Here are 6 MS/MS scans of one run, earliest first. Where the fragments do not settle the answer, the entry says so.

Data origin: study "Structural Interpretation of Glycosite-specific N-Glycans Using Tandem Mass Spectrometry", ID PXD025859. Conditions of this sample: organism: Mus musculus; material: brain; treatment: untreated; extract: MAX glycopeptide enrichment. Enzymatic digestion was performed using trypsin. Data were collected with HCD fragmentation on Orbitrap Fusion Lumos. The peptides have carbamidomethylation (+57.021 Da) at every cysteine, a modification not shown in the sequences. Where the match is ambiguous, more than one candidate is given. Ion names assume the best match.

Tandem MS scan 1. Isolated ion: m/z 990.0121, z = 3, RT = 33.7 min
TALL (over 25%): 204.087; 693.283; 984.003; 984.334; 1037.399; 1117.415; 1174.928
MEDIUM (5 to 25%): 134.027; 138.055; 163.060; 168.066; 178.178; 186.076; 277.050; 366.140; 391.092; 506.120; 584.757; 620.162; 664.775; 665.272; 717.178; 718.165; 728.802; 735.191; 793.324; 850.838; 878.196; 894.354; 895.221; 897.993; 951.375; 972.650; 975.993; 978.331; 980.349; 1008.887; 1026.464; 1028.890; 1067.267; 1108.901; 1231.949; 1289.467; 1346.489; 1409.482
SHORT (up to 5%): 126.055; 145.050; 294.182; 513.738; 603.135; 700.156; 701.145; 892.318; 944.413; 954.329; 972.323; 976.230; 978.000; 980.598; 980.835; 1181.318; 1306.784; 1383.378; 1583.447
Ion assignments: 294.182 -> y2; 391.092 -> b3; 506.120 -> b4; 584.757 -> y10 2+; 603.135 -> b5-NH3; 620.162 -> b5; 664.775 -> y11 2+; 665.272 -> y11 2+ M+1; 693.283 -> y12 2+; 717.178 -> b6-H2O; 718.165 -> b6-NH3; 728.802 -> y13 2+; 735.191 -> b6; 793.324 -> y14 2+; 850.838 -> y15 2+; 878.196 -> b7-NH3; 894.354 -> y16 2+; 895.221 -> b7; 944.413 -> y8; 951.375 -> y17 2+; 984.003 -> parent-H2O 3+; 984.334 -> parent-NH3 3+; 1008.887 -> y18 2+; 1028.890 -> y19-NH3 2+; 1037.399 -> y19 2+; 1067.267 -> b9; 1108.901 -> y20-NH3 2+; 1117.415 -> y20 2+; 1174.928 -> y21 2+; 1181.318 -> b10; 1231.949 -> y22 2+; 1289.467 -> y23 2+; 1383.378 -> b12; 1583.447 -> b14
Possible sequences:
1. CDN[Deamidated]DNDCGDNSDEAGCSHSCSSTQFK	doubtful, 30%
2. something else	leaning, 70%
Neutral mass: 2967.014 Da

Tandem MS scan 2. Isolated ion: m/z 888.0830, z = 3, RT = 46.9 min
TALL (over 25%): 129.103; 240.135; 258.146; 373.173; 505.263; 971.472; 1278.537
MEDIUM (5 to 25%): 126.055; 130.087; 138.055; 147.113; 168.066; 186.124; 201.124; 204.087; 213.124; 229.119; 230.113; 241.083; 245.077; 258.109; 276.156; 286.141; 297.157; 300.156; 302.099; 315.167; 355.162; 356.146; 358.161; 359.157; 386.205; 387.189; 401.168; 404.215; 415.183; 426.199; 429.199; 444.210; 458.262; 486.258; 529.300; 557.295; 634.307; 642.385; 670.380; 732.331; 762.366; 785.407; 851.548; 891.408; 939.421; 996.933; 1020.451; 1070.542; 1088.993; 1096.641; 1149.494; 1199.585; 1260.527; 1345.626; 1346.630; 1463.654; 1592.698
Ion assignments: 129.103 -> y1-H2O; 130.087 -> y1-NH3; 147.113 -> y1; 186.124 -> int GK; 201.124 -> int DI-CO; 229.119 -> int DI; 230.113 -> int TQ; 240.135 -> b2-H2O; 245.077 -> int ED; 258.109 -> int EQ; 258.146 -> b2; 276.156 -> y2; 286.141 -> int IN[Deamidated]G; 297.157 -> int EGK-H2O; 300.156 -> int DIA; 302.099 -> int N[Deamidated]GE; 315.167 -> int EGK; 355.162 -> b3-H2O; 356.146 -> b3-NH3; 358.161 -> int EDI; 359.157 -> int QET; 373.173 -> b3; 386.205 -> y3-H2O; 387.189 -> y3-NH3; 401.168 -> int N[Deamidated]GEV; 404.215 -> y3; 415.183 -> int IN[Deamidated]GE; 429.199 -> int EDIA; 444.210 -> int EGKE; 458.262 -> a4; 486.258 -> b4; 505.263 -> y4; 529.300 -> a5; 557.295 -> b5; 634.307 -> y5; 642.385 -> a6; 670.380 -> b6; 732.331 -> y12 2+; 762.366 -> y6; 785.407 -> b7; 891.408 -> y7; 939.421 -> y16 2+; 971.472 -> b9; 996.933 -> y17 2+; 1020.451 -> y8; 1070.542 -> b10; 1088.993 -> y19 2+; 1149.494 -> y9; 1199.585 -> b11; 1260.527 -> y10-H2O; 1278.537 -> y10; 1463.654 -> y12; 1592.698 -> y13
Possible sequences:
1. KEDIAIN[Deamidated]GEVEGKEEEEQETQEK	confident, 99%
Source protein: Neurofilament medium polypeptide (Nefm, P08553)
Species: Mus musculus
Neutral mass: 2661.227 Da
Order taken from the database: K1-E2, G8-E9, G12-K13

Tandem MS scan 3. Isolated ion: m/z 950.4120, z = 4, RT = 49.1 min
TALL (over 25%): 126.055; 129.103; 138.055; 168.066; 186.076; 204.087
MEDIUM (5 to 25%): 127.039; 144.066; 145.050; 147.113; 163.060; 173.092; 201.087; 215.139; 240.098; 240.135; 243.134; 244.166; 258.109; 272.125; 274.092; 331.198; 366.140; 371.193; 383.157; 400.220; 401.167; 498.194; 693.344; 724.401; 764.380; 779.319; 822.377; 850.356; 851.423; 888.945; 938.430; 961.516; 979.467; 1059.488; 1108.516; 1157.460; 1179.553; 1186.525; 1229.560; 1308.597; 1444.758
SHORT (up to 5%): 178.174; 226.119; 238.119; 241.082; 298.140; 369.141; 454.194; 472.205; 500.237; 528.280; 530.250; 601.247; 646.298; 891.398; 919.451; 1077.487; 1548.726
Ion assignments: 129.103 -> y1-H2O; 147.113 -> y1; 215.139 -> a2; 243.134 -> b2; 331.198 -> y3; 371.193 -> b3; 400.220 -> y4-H3PO4; 498.194 -> y4; 500.237 -> b4; 528.280 -> y5-H3PO4; 530.250 -> y10-H3PO4 2+; 646.298 -> int PGS[Phospho]PVK; 724.401 -> y7-H3PO4; 822.377 -> y7; 891.398 -> y8-H3PO4; 1059.488 -> y10-H3PO4; 1157.460 -> y10; 1186.525 -> b10
Possible sequences:
1. LEQEQEGEKDIATEKPGS[Phospho]PVKST[Phospho]PAS[Phospho]PVQS[Phospho]PSK	doubtful, 30%
2. LEQEQEGEKDIATEKPGSPVKS[Phospho]T[Phospho]PAS[Phospho]PVQS[Phospho]PSK	doubtful, 20%
3. LEQEQEGEKDIATEKPGS[Phospho]PVKS[Phospho]TPAS[Phospho]PVQS[Phospho]PSK	doubtful, 20%
4. LEQEQEGEKDIAT[Phospho]EKPGSPVKST[Phospho]PAS[Phospho]PVQS[Phospho]PSK	doubtful, 5%
5. something else	doubtful, 25%
Neutral mass: 3797.619 Da

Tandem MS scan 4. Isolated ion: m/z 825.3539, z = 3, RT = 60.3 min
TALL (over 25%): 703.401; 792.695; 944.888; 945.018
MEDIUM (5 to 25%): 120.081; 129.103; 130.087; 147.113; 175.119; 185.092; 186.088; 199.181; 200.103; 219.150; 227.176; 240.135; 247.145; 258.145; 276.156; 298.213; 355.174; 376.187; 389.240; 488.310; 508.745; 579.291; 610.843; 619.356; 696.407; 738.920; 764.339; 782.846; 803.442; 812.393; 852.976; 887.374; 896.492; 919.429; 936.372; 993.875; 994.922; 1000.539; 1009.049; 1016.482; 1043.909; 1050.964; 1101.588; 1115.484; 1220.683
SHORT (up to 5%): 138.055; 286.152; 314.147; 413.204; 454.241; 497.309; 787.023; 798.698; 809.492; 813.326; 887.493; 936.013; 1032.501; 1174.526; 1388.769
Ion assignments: 129.103 -> y1-H2O; 130.087 -> y1-NH3; 147.113 -> y1; 258.145 -> y2-H2O; 276.156 -> y2; 286.152 -> b2; 355.174 -> b3-H3PO4; 389.240 -> y3; 454.241 -> b4-H3PO4; 488.310 -> y4; 764.339 -> b14-H3PO4 2+; 782.846 -> y13 2+; 792.695 -> parent-H3PO4 3+; 812.393 -> b8-H3PO4; 813.326 -> b14 2+; 887.374 -> b16-H3PO4 2+; 944.888 -> b17-H3PO4 2+; 993.875 -> b17 2+; 1050.964 -> b19-H3PO4 2+; 1115.484 -> b20-H3PO4 2+
Possible sequences:
1. RES[Phospho]VVSGDDRAEEDMDDVLEK	fairly confident, 90%
2. RESVVS[Phospho]GDDRAEEDMDDVLEK	doubtful, 10%
Source protein: Microtubule-associated protein 1B (Map1b, P14873)
Species: Mus musculus
Neutral mass: 2473.040 Da
Order taken from the database: R1-E2, S3-D8, D9-D14, M15-D17

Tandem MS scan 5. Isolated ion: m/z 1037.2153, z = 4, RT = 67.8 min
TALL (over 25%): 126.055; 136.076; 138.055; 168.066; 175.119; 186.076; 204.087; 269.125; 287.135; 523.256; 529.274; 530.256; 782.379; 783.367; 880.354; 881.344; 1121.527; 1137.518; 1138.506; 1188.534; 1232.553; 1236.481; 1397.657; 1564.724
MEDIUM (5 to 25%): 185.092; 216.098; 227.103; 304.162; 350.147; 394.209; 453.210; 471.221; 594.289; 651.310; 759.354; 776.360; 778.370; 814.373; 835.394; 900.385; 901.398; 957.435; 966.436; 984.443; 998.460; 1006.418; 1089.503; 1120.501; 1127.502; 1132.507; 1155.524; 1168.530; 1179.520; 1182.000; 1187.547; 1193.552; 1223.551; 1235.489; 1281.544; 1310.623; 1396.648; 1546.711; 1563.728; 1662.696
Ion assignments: 136.076 -> immonium Y; 175.119 -> y1; 269.125 -> b3-H2O; 287.135 -> b3; 304.162 -> y2; 350.147 -> int PDH; 394.209 -> int PPAQ; 453.210 -> b5-H2O; 471.221 -> b5; 523.256 -> int PPAQE; 529.274 -> y4; 594.289 -> int PPAQEA; 782.379 -> y7-H3PO4; 880.354 -> y7; 1121.527 -> b12; 1132.507 -> y20-H3PO4 2+; 1137.518 -> y10-H3PO4; 1235.489 -> y10; 1563.728 -> y14-H3PO4
Possible sequences:
1. ASQPSPPAQEAGYSTLAQSYTPDHPSELPEEPSS[Phospho]PQER	doubtful, 30%
2. ASQPSPPAQEAGYSTLAQSYT[Phospho]PDHPSELPEEPSSPQER	doubtful, 25%
3. ASQPSPPAQEAGYSTLAQS[Phospho]YTPDHPSELPEEPSSPQER	doubtful, 10%
4. ASQPSPPAQEAGYSTLAQSYTPDHPS[Phospho]ELPEEPSSPQER	doubtful, 10%
5. something else	doubtful, 25%
Neutral mass: 4144.832 Da

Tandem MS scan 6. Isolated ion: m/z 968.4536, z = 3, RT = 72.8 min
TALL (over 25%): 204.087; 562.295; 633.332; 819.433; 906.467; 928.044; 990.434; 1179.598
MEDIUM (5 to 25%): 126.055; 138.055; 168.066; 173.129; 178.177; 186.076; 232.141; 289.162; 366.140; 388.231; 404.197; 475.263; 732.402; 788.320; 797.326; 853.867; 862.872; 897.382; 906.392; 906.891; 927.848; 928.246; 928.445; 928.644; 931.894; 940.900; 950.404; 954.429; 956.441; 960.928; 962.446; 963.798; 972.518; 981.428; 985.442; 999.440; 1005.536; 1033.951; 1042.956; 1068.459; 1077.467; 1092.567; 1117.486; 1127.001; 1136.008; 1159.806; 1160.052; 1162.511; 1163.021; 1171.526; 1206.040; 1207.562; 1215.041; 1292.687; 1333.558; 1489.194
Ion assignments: 232.141 -> y2; 289.162 -> y3; 388.231 -> y4; 475.263 -> y5; 562.295 -> y6; 633.332 -> y7; 732.402 -> y8; 797.326 -> b16-H2O 2+; 819.433 -> y9; 853.867 -> b17-H2O 2+; 862.872 -> b17 2+; 897.382 -> b18-H2O 2+; 906.392 -> b18 2+; 906.467 -> y10; 906.891 -> b18 2+ M+1; 940.900 -> b19-H2O 2+; 962.446 -> parent-H2O 3+; 990.434 -> b20-H2O 2+; 999.440 -> b20 2+; 1005.536 -> y11; 1033.951 -> b21-H2O 2+; 1042.956 -> b21 2+; 1077.467 -> b22-H2O 2+; 1092.567 -> y12; 1127.001 -> b23-H2O 2+; 1136.008 -> b23 2+; 1162.511 -> b24-H2O 2+; 1163.021 -> b24-H2O 2+ M+1; 1171.526 -> b24 2+; 1179.598 -> y13; 1206.040 -> b25-H2O 2+; 1207.562 -> y25 2+; 1215.041 -> b25 2+; 1292.687 -> y14
Possible sequences:
1. MAMGVSALTHS[Phospho]PSSSSISSVSSVASSVGGR	tentative, 45%
2. MAMGVS[Phospho]ALTHSPSSSSISSVSSVASSVGGR	doubtful, 15%
3. MAMGVSALTHSPS[Phospho]SSSISSVSSVASSVGGR	doubtful, 10%
4. MAMGVSALT[Phospho]HSPSSSSISSVSSVASSVGGR	doubtful, 5%
5. something else	doubtful, 25%
Neutral mass: 2902.339 Da